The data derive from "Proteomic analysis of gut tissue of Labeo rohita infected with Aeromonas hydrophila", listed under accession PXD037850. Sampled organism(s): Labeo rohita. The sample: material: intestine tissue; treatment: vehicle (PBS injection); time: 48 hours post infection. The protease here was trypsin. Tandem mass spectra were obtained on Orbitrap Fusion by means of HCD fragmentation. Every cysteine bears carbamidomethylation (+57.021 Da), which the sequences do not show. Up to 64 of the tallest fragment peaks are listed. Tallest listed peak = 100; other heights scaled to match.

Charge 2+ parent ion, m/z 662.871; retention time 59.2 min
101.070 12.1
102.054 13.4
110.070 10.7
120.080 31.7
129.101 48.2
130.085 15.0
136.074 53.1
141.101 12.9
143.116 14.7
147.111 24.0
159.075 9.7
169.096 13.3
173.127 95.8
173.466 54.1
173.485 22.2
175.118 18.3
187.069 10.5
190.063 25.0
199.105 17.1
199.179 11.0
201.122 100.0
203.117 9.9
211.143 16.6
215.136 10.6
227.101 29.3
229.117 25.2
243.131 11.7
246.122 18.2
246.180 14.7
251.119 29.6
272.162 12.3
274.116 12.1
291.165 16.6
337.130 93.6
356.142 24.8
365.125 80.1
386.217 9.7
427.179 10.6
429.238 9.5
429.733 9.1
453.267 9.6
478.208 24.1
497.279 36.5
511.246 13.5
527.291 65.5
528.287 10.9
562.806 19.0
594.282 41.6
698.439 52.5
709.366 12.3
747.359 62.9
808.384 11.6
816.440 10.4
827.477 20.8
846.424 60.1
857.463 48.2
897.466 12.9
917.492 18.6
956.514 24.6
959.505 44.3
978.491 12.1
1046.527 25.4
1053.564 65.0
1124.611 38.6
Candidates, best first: {"TVAPEEPIIEVK": "very high, 99%"}
PTMs: none
Molecular formula: C60H101N13O20
Intensity explained: 36%
Backbone bonds with an ion: 7 of 11
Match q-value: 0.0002
Observed mass: 1323.727 Da
Stretches of unproven order: T1-V2, P7-E10
Marked peaks: 147.111 -> y1, 246.180 -> y2, 698.439 -> y6, 827.477 -> y7, 956.514 -> y8, 1053.564 -> y9, 527.291 -> y9^2, 1124.611 -> y10, 562.806 -> y10^2, 201.122 -> b2, 272.162 -> b3, 129.101 -> y1-H2O, 130.085 -> y1-NH3, 173.127 -> a2, 356.142 -> internal-PEE, 427.179 -> internal-APEE, 453.267 -> internal-EPII, 102.054 -> immonium E